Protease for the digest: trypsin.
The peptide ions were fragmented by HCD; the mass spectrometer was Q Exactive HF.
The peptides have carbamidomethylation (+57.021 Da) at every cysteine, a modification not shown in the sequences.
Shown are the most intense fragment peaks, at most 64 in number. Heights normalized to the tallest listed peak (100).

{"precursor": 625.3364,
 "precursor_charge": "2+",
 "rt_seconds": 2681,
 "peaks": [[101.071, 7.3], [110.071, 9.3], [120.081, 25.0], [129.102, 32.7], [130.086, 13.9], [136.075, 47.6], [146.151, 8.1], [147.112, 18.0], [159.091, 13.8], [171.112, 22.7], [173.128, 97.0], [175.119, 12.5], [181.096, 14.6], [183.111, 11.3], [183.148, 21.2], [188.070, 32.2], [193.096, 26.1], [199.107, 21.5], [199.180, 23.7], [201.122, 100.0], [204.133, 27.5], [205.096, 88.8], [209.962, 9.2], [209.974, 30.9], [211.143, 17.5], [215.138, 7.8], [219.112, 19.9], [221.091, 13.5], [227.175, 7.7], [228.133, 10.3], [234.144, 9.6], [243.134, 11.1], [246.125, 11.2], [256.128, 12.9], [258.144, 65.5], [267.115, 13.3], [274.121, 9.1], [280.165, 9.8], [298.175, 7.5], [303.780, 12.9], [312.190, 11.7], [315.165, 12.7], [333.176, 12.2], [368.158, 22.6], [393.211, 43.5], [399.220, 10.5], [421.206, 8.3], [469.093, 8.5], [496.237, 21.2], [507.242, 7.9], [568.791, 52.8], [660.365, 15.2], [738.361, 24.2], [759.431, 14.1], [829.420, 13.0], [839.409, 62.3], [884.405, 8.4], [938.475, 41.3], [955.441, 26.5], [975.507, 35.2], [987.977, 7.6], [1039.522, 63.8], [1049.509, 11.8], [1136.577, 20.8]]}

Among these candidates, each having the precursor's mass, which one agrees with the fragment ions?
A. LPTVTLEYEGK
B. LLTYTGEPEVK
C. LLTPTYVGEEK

A, namely LPTVTLEYEGK. The b and y ion matches total 12 for A, 4 for B and 4 for C.

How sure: very high, 99%
Matched peaks: 147.11 (y1); 204.13 (y2); 333.18 (y3); 496.24 (y4); 738.36 (y6); 839.41 (y7); 938.48 (y8); 1039.52 (y9); 1136.58 (y10); 568.79 (y10(2+)); 211.14 (b2); 312.19 (b3); 129.10 (y1-H2O); 130.09 (y1-NH3); 315.17 (y3-H2O); 183.15 (a2); 280.17 (int. PTV-H2O); 298.18 (int. PTV); 399.22 (int. PTVT); 507.24 (int. TLEY); 136.08 (Imm-Y)